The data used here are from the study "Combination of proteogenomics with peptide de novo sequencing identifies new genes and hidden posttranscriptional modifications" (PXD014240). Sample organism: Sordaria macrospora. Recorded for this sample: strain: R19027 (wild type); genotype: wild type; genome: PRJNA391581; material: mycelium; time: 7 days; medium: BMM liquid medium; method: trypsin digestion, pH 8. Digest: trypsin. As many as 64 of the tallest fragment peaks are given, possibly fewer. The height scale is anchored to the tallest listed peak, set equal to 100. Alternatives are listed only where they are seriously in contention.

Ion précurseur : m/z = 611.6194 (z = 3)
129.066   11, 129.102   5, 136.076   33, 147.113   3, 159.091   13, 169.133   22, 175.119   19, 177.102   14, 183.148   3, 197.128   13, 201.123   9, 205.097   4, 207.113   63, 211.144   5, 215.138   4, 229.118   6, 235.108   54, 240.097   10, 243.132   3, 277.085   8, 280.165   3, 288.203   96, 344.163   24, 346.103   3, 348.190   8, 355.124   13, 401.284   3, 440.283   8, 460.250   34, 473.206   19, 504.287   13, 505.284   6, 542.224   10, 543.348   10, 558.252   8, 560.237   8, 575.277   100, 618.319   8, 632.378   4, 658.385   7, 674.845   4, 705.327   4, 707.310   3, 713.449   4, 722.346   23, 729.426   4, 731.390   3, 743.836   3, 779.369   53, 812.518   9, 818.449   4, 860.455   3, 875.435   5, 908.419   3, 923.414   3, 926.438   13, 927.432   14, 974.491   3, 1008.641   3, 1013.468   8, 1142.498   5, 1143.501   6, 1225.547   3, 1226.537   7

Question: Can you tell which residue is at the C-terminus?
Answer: R = arginine.

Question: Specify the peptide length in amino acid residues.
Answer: 16 residues.

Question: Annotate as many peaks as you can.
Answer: y1 +R (175.119), y2 +L (288.203), y4 +GD (460.250), y5 +N[Deamidated] (575.277), y6 +F (722.346), y7 +G (779.369), y8 +F (926.438), y9 +S (1013.468), b2 +AY (235.108), b3 +L (348.190), y5-NH3 (558.252), y6-NH3 (705.327), y8-H2O (908.419), y11-CH4SO (1225.547), a2 (207.113), PV-CO internal (169.133), FG-CO internal (177.102), LP-CO internal (183.148), PV internal (197.128), DL-CO internal (201.123), FG internal (205.097), LP internal (211.144), DL internal (229.118), M[Oxidation]E internal (277.085), PVM[Oxidation] internal (344.163), PVM[Oxidation]E internal (473.206), PVM[Oxidation]ES internal (560.237), PVM[Oxidation]ESF internal (707.310), Y immonium (136.076)

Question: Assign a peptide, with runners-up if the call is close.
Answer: AYLPVM[Oxidation]ESFGFN[Deamidated]GDLR
Match confidence: 90%

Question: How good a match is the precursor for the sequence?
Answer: With a calculated m/z of 611.6223, the error comes to -4.8 ppm.

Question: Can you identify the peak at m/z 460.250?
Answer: m/z 460.250 corresponds to y4, i.e. the last 4 residues (GDLR), charge 1+.

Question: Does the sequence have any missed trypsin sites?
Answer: No, none.